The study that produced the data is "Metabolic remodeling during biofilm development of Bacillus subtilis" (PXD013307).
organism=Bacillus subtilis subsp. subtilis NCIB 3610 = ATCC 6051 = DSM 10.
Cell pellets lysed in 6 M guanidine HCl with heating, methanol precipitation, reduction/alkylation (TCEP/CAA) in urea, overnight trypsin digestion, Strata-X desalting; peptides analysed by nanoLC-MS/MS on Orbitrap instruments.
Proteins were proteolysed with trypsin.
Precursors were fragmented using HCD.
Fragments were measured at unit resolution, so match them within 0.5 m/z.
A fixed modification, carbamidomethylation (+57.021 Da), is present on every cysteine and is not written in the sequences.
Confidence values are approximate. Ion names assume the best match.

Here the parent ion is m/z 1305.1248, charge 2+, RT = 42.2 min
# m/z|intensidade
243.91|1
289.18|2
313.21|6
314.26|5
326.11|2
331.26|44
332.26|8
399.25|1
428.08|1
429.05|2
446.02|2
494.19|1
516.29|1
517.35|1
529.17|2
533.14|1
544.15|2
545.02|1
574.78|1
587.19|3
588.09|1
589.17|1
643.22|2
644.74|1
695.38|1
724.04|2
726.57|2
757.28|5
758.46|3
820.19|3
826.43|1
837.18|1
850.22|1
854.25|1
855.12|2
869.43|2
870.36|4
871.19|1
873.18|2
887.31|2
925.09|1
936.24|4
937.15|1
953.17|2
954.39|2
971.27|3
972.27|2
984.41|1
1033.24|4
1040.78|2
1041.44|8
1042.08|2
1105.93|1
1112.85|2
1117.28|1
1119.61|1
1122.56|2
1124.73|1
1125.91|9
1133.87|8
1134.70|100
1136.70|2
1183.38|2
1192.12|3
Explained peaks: [(313.21, "y2-18"), (331.26, "y2"), (429.05, "y3-17"), (446.02, "y3"), (587.19, "y5-17"), (588.09, "y5-17 13C"), (757.28, "y7-17"), (758.46, "y7-17 13C"), (870.36, "y8-17"), (871.19, "y8-17 13C"), (954.39, "b9-17"), (971.27, "b9"), (972.27, "b9 13C"), (1125.91, "y20-17^2+"), (1133.87, "y20^2+")]
Suggested sequence: NIDGENQTVWSSNNYLGLASDRR, probability 99%
Mods: none
Molecular formula: C109H169N35O40
Mass error: +3.2 ppm
Bond coverage: 4 of 22
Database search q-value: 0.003
Observed mass: 2608.235 Da
Order not fixed by the main ion series: N1-D3, G4-V9, W10-S20